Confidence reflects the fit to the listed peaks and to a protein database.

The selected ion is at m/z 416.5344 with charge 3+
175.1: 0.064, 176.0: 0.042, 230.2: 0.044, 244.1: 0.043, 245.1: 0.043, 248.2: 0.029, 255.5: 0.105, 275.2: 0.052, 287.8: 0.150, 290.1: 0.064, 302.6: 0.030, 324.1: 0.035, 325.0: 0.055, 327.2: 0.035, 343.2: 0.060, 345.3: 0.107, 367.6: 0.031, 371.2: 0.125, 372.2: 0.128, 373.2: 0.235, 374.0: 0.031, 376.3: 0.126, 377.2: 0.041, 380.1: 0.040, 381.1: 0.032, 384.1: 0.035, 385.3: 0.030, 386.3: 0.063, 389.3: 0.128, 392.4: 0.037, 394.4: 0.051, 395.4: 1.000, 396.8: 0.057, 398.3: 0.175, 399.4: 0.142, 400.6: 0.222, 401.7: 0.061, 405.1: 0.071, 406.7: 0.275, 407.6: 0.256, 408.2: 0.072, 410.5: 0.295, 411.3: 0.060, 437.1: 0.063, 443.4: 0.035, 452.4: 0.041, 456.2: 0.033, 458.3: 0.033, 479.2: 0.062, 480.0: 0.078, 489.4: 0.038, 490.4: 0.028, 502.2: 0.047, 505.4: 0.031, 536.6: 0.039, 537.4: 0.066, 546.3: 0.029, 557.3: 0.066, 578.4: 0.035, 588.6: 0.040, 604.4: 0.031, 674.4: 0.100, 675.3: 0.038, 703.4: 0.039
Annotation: 175.1 y1; 290.1 y2; 437.1 y3; 287.8 y4^2+; 395.4 y6^2+; 458.3 b2; 674.4 b4; 406.7 b5^2+; 345.3 y5^2+ or b1; 410.5 precursor-H2O^3+; 675.3 b4 13C
Best match: (+229.16)-DITDHM(+15.99)DR (prob. 98%)
Modifications: a TMT 6/10/11-plex tag on the N-terminus and oxidation on M6
Chemical formula: C47[13C]4H83N14[15N]O19S
Precursor mass error: -0.1 ppm
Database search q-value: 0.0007
Stretches of unproven order: D1-I2, T3-D4

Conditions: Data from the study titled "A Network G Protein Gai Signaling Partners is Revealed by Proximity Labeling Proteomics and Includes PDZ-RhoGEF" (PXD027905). The sample under study is from Homo sapiens. Peptides were produced with trypsin as the protease. Note that the data were acquired on Orbitrap Fusion with CID fragmentation. Low-resolution MS/MS; allow 0.5 m/z on fragment masses.